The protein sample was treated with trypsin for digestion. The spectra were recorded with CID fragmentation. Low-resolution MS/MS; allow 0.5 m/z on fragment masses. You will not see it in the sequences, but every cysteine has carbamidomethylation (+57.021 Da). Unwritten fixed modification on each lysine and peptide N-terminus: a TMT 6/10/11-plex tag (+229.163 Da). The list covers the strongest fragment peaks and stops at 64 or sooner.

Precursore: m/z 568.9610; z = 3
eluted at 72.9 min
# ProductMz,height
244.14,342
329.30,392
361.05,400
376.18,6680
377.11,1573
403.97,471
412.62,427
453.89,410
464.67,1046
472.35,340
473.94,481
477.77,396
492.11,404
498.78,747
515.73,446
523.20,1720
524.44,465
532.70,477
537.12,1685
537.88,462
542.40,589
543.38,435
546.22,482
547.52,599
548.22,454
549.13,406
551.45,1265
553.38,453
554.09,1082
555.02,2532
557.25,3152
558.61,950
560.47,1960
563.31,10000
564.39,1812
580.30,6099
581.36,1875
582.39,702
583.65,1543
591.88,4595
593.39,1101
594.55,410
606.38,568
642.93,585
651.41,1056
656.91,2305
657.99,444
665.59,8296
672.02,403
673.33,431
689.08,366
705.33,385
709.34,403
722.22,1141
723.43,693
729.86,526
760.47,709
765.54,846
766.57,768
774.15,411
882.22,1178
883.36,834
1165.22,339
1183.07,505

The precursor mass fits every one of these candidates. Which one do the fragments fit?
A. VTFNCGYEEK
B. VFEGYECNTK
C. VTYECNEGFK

C. The matched b and y ions number 4 for A, 4 for B and 12 for C.

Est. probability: 99%
Peak labels:
  665.59 b9^2
  376.18 y1
  580.30 y3
  591.88 b8^2
  557.25 y7^2
  581.36 y3+i
  523.20 y2
  377.11 y1+i
  882.22 b5
  722.22 b4
  593.39 b3
  554.09 b7-H2O^2
  883.36 b5+i
  498.78 b6^2
  594.55 b3+i
  492.11 y6^2
  709.34 y4
  329.30 b1